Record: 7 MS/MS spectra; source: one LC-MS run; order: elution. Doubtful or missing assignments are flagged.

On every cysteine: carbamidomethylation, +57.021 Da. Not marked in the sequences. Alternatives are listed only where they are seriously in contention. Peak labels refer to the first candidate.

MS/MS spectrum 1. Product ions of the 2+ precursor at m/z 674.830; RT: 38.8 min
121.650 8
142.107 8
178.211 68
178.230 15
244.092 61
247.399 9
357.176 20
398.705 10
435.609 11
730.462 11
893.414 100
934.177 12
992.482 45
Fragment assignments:
- y7+, 893.41
- b3+, 244.09
- y8+, 992.48
- b4+, 357.18
Candidate sequences:
1. DGALVGTACK[GG]DK, probability 80%
2. DGALVGTACKDK[GG], probability 10%
The peaks do not settle the modification site.
Taxon: Homo sapiens

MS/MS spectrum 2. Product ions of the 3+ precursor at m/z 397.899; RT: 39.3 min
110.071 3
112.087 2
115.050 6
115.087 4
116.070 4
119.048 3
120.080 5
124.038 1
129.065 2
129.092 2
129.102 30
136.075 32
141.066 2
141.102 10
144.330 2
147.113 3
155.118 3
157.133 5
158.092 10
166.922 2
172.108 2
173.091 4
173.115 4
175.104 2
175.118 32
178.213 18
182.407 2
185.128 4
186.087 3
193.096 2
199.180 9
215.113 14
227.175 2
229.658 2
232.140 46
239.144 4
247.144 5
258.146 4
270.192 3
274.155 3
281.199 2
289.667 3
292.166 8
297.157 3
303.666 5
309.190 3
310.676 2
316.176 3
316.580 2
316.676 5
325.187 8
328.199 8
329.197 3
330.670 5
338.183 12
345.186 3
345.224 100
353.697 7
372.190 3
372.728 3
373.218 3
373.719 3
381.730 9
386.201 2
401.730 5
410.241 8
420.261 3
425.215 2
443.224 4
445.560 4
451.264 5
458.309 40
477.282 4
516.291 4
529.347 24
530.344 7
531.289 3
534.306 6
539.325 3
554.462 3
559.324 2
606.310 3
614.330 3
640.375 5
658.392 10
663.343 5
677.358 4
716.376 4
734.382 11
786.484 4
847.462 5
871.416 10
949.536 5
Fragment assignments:
- y3+, 345.22
- y2+, 232.14
- y4+, 458.31
- immonium Y, 136.08
- y1+, 175.12
- y5+, 529.35
- y2-NH3+, 215.11
- b5+, 734.38
- y6+, 658.39
- y1-NH3+, 158.09
- int(LL-CO), 199.18
- b2+, 292.17
- y3-NH3+, 328.20
- b3+, 534.31
- int(AL-CO), 157.13
- y6-H2O+, 640.38
- b6+, 847.46
- b4+, 663.34
- y3++, 173.12
- int(K[GG]EA), 443.22
- b5-H2O+, 716.38
- b3-H2O+, 516.29
- int(AL), 185.13
- int(K[GG]E), 372.19
- b2-H2O+, 274.16
- int(K[GG]EA-H2O), 425.22
- int(LL), 227.18
- y4++, 229.66
- immonium R-NH3, 112.09
Candidate sequences:
1. KYK[GG]EALLGR, probability 98%
Share of listed intensity explained: 58%; Taxon: Homo sapiens; Residues whose order the peaks leave open: K1-Y2

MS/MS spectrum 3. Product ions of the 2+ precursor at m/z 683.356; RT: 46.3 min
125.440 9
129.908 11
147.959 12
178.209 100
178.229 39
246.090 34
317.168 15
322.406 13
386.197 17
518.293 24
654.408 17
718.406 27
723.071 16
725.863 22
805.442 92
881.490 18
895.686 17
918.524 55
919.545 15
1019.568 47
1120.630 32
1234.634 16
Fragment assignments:
- y6+, 805.44
- y7+, 918.52
- y8+, 1019.57
- b2+, 246.09
- y9+, 1120.63
- y5+, 718.41
- y3+, 518.29
Candidate sequences:
1. MNTTLSSLK[GG]EK, probability 75%
2. MNTTLSSLKEK[GG], probability 25%
The peaks do not settle the modification site.
Taxon: Homo sapiens

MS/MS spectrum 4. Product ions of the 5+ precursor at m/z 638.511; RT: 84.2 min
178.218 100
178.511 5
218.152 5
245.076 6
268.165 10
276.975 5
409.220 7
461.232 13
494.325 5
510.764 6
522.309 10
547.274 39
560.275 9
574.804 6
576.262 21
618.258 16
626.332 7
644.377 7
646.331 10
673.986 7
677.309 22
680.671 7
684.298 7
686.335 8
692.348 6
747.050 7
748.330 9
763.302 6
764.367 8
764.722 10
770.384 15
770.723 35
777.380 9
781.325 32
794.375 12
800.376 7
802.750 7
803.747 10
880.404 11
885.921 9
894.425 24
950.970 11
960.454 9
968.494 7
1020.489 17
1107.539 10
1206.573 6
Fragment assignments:
- y21+++ M+1, 770.72
- b5+, 781.33
- y16++, 894.43
- y6+, 677.31
- y5+, 576.26
- y9+, 1020.49
- b4+, 618.26
- y21+++, 770.38
- y4+, 461.23
- b6+, 880.40
- y17++, 950.97
- y16-NH3++, 885.92
- int(ASLH), 409.22
- b20+++, 800.38
- b11-H2O++, 692.35
- b5-H2O+, 763.30
- y2+, 218.15
Candidate sequences:
1. K[GG]MDEYVASLHLPSFDAHLTELTDDQAK, probability 90%
Share of listed intensity explained: 42%; Taxon: Homo sapiens; Residues whose order the peaks leave open: K1-E4, A7-H10, P12-L18, T19-E20, D24-Q25, A26-K27

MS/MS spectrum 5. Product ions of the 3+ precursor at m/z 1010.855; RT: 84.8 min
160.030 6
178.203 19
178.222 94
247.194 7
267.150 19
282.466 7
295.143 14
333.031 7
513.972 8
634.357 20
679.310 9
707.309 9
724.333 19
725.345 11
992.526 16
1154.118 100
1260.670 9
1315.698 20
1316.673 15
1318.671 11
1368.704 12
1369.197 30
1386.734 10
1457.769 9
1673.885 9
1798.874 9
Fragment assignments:
- y20++, 1154.12
- y24++ M+1, 1369.20
- y5+, 634.36
- y10+, 1315.70
- a2+, 267.15
- b6+, 724.33
- b2+, 295.14
- y24++, 1368.70
- y11+, 1386.73
- b6-NH3+, 707.31
- y12+, 1457.77
- y22++, 1260.67
Candidate sequences:
1. FFTDNVPALVQGFHAAPQDVK[GG]PNYLK, probability 90%
Share of listed intensity explained: 54%; Taxon: Homo sapiens; Residues whose order the peaks leave open: T3-D4, N5-V6, P7-H14, P17-K21, P22-K26

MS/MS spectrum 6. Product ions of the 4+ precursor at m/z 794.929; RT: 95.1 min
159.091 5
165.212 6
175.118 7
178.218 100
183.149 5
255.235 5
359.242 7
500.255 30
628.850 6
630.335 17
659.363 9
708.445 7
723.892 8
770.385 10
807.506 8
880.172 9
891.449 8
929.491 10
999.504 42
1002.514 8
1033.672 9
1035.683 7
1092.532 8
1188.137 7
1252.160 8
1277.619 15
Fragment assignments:
- y8+, 999.50
- y8++, 500.26
- y6-NH3+, 770.39
- y5+, 659.36
- b10+, 1033.67
- b8+, 807.51
- b7+, 708.45
- y3+, 359.24
- y1+, 175.12
- immonium W, 159.09
Candidate sequences:
1. KLPLAGQVLLK[GG]SGYAFVDYPDQNWAIR, probability 90%
Share of listed intensity explained: 37%; Taxon: Homo sapiens; Residues whose order the peaks leave open: K1-Q7, K11-Y19, P20-Q22, N23-W24, A25-I26

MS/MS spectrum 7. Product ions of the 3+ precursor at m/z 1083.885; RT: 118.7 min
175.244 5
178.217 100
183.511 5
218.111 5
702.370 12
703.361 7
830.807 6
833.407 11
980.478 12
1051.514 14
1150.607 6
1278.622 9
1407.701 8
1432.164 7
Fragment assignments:
- y9+, 1051.51
- y8+, 980.48
- y6+, 702.37
- y7+, 833.41
- y13+, 1407.70
Candidate sequences:
1. DLAK[GG]TGCVDLTITNLLEGAVAFMPEDITK, probability 60%

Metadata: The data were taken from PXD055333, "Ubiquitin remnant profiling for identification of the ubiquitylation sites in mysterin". Taxon: Homo sapiens. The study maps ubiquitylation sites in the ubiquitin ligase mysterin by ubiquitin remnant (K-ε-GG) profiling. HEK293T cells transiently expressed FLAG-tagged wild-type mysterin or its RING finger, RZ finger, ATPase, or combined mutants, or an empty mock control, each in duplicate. Sample conditions: strain: HEK293T; material: cells; genotype: mysterin RING finger mutant (H4014N) overexpression; extract: K-ε-GG ubiquitin remnant peptide enrichment. Digestion enzyme: trypsin. Instrument: Orbitrap Fusion Lumos, HCD.